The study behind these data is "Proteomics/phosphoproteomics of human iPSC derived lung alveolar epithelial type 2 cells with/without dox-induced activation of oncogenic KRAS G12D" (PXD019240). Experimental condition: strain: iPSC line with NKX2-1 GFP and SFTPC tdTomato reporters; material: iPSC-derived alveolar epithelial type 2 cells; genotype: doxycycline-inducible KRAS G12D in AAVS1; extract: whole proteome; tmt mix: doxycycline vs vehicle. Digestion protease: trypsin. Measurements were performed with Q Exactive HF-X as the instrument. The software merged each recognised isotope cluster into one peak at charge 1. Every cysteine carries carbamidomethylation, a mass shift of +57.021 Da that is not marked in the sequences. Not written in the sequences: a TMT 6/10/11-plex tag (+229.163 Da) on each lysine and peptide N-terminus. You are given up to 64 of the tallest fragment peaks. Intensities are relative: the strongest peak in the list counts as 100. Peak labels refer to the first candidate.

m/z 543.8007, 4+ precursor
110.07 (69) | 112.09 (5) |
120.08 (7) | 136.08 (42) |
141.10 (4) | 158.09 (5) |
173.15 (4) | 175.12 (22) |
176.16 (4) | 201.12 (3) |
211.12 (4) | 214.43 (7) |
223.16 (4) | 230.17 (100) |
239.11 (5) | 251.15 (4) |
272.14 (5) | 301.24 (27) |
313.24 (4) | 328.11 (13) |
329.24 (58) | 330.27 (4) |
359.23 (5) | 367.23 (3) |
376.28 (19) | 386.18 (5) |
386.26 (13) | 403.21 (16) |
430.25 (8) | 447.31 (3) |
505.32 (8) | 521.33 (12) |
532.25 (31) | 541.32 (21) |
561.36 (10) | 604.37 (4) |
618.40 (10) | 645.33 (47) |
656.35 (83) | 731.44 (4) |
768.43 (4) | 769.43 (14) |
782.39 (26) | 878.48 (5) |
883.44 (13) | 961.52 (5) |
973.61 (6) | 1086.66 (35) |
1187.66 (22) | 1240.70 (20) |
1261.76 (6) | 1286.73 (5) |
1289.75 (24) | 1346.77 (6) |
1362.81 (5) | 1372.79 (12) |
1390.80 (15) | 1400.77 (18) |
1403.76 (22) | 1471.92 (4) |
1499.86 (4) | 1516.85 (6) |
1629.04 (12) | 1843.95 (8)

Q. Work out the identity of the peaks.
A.
immonium H 110.07
immonium R-NH3 112.09
immonium Y 136.08
y1-NH3 158.09
y1 175.12
internal TH-CO 211.12
internal HL-CO 223.16
intact tag 230.17
internal TH 239.11
internal HL 251.15
y2-NH3 272.14
a1 301.24
internal PDD 328.11
b1 329.24
y3-NH3 386.18
y3 403.21
internal YK 521.33
y4 532.25
b3 541.32
y5 645.33
b4 656.35
b5 769.43
y6 782.39
y7 883.44
internal PDDIYK 961.52
y8 1240.70
a7 1261.76
b7 1289.75
a8 1362.81
b8-H2O 1372.79
b8 1390.80
y9 1403.76
y10 1516.85
y13 1843.95

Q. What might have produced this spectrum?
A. VPDDIYKTHLENNR [very high]

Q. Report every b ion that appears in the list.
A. b1, b3, b4, b5, b7 and b8.

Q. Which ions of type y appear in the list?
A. y1, y3, y4, y5, y6, y7, y8, y9, y10 and y13.